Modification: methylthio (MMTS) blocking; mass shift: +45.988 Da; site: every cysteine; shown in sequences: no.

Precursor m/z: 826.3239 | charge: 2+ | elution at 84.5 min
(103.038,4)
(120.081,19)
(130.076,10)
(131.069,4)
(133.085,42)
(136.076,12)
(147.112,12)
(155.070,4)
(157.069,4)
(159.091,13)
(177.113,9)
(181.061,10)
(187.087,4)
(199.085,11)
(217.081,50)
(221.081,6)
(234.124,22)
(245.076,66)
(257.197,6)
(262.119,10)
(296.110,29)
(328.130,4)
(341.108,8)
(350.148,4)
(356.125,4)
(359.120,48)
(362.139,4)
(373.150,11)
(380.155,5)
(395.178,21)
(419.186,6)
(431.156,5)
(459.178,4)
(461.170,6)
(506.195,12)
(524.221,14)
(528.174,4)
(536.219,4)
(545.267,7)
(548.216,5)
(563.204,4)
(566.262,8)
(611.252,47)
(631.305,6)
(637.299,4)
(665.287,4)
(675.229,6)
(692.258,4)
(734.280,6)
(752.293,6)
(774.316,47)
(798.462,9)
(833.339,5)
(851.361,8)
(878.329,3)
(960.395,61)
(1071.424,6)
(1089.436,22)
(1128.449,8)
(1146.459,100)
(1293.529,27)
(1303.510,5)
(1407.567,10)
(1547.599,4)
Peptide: DENFGEWYSEVCK (confidence 99%)
PTMs: only the fixed ones; Matched intensity: 73%; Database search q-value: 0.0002; Measured neutral mass: 1650.633 Da
Annotated peaks:
(103.038,4) unknown
(120.081,19) immonium F
(130.076,10) unknown
(131.069,4) unknown
(133.085,42) unknown
(136.076,12) immonium Y
(147.112,12) y1
(155.070,4) unknown
(157.069,4) unknown
(159.091,13) immonium W
(177.113,9) unknown
(181.061,10) unknown
(187.087,4) unknown
(199.085,11) unknown
(217.081,50) a2
(221.081,6) unknown
(234.124,22) internal NF-CO
(245.076,66) b2
(257.197,6) unknown
(262.119,10) internal NF
(296.110,29) y2
(328.130,4) unknown
(341.108,8) b3-H2O
(350.148,4) internal WY
(356.125,4) unknown
(359.120,48) b3
(362.139,4) unknown
(373.150,11) internal GEW
(380.155,5) unknown
(395.178,21) y3
(419.186,6) unknown
(431.156,5) unknown
(459.178,4) unknown
(461.170,6) unknown
(506.195,12) unknown
(524.221,14) y4
(528.174,4) unknown
(536.219,4) y8-H2O^2+
(545.267,7) unknown
(548.216,5) unknown
(563.204,4) b5
(566.262,8) unknown
(611.252,47) y5
(631.305,6) unknown
(637.299,4) unknown
(665.287,4) unknown
(675.229,6) b6-NH3
(692.258,4) b6
(734.280,6) unknown
(752.293,6) unknown
(774.316,47) y6
(798.462,9) unknown
(833.339,5) unknown
(851.361,8) unknown
(878.329,3) b7
(960.395,61) y7
(1071.424,6) y8-H2O
(1089.436,22) y8
(1128.449,8) unknown
(1146.459,100) y9
(1293.529,27) y10
(1303.510,5) unknown
(1407.567,10) y11
(1547.599,4) unknown

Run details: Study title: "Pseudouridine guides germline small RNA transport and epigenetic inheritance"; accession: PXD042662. Species: Arabidopsis thaliana. Sample details: extract: anti-GFP immunoprecipitation. The sample was digested using trypsin. Spectrometer: Orbitrap Exploris 480.